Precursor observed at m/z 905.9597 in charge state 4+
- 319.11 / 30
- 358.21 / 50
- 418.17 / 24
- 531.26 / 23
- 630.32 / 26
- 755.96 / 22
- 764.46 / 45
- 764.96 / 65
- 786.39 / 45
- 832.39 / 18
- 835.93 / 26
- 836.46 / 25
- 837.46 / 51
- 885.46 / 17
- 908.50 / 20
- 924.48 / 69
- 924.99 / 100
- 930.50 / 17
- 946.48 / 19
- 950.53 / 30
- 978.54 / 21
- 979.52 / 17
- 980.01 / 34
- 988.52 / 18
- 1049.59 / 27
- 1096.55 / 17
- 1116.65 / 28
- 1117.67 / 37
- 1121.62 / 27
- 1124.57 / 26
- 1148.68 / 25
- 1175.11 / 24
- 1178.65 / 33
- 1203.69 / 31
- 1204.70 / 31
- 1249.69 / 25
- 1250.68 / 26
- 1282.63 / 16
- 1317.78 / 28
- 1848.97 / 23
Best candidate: SAC(+57.02)VLVSDILGSATGDVQPAMDAIASLAAVELHPGGK
Posterior probability: 90%
PTMs: carbamidomethylation on C3 | Theoretical neutral mass: 3619.8226 Da | Precursor mass error: -3.6 ppm | Share of listed intensity explained: 44% | Bond coverage: 12 of 36 | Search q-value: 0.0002 | Precursor neutral mass: 3619.810 Da | Order not shown by the fragments: S1-C3, S7-D8, I9-V17, P19-I24, S26-L27, V30-H33, P34-K37
Peak identities:
m/z 319.11: b3
m/z 358.21: y4
m/z 418.17: b4
m/z 531.26: b5
m/z 630.32: b6
m/z 832.39: b8
m/z 836.46: y8
m/z 924.48: y19^2
m/z 924.99: y19^2 iso1
m/z 930.50: y29^3
m/z 978.54: y10
m/z 980.01: y20-NH3^2
m/z 988.52: y20^2
m/z 1178.65: y12
m/z 1249.69: y13
m/z 1250.68: y13 iso1

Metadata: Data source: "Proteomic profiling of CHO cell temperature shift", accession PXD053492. The analysed material came from Cricetulus griseus. Experimental condition: strain: CHO-K1 (monoclonal antibody producing); material: cells; medium: SFM-II; treatment: temperature shift to 31 °C. For digestion, trypsin was used. Fragment spectra were generated by HCD and measured on Orbitrap Eclipse.